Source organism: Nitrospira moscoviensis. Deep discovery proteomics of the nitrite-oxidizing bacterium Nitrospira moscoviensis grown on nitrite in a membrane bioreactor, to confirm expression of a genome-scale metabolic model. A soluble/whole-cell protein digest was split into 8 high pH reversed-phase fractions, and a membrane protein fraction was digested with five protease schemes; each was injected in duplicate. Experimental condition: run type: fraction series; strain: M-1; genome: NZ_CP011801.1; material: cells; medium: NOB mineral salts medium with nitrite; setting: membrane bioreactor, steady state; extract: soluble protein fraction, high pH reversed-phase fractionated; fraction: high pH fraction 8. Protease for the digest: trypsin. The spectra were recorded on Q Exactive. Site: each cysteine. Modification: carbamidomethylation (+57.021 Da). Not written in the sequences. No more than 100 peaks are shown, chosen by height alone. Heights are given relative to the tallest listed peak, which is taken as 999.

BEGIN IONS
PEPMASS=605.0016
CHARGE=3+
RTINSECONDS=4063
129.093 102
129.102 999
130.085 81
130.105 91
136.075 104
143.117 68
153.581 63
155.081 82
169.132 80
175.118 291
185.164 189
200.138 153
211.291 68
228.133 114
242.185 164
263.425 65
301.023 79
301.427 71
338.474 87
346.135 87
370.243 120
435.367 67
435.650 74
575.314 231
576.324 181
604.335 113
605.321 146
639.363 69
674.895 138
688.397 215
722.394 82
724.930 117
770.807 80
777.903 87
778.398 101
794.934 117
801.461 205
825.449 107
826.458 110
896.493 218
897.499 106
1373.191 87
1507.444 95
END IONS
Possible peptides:
* LKQFSEAIAHLTEAVR (0.90)
Explained intensity: 30% | Backbone bonds with an ion: 7 of 15 | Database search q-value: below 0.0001 | From protein: Uncharacterized protein (NITMOv2_3773, A0A0K2GH35)
Matched peaks:
mz,ion
175.12,y1
575.31,y5
688.40,y6
825.45,y7
896.49,y8
242.19,b2
370.24,b3
777.90,y14-NH3^2
778.40,y14-NH3^2 M+1
826.46,y7 M+1
897.50,y8 M+1